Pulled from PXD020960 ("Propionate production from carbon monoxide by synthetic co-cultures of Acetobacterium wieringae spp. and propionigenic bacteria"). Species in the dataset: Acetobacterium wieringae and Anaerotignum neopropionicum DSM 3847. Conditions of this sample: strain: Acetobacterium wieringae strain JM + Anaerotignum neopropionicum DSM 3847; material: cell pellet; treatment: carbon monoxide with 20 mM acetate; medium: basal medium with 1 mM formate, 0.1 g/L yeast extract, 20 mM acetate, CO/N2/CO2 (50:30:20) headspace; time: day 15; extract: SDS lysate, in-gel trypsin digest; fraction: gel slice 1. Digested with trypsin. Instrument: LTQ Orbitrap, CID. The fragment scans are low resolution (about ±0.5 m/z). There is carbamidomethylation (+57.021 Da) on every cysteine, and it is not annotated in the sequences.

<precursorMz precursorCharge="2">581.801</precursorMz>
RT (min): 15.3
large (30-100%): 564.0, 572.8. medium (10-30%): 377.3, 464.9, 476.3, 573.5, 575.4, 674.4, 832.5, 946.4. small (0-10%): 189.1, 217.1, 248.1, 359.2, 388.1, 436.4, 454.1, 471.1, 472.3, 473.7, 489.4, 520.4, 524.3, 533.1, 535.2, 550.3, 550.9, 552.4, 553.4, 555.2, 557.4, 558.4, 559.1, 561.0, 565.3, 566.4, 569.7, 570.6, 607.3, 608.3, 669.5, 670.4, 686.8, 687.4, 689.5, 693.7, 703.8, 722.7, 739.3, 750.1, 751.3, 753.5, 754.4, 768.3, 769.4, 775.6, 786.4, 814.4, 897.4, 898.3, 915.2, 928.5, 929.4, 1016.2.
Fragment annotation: {"248.1": "y2 +TK", "377.3": "y3 +E", "476.3": "y4 +V", "575.4": "y5 +V", "674.4": "y6 +V", "775.6": "y7 +T", "832.5": "y8 +G", "946.4": "y9 +N", "217.1": "b2 +DT", "388.1": "b4 +NG", "489.4": "b5 +T", "687.4": "b7 +VV", "786.4": "b8 +V", "359.2": "y3-18", "557.4": "y5-18", "814.4": "y8-18", "928.5": "y9-18", "464.9": "y9-18^2+", "669.5": "b7-18", "768.3": "b8-18", "897.4": "b9-18", "189.1": "a2", "572.8": "precursor-18^2+"}
Interpretation: DTNGTVVVETK (secure, 99%)
Calculated monoisotopic mass: 1161.5877 Da
Backbone bonds with an ion: 8 of 10
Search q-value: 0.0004
Source protein: Clostridial hydrophobic W (FXB42_07820, A0A5D0WNU2)
Protein positions: 332-342
Stretches of unproven order: D1-T2, T10-K11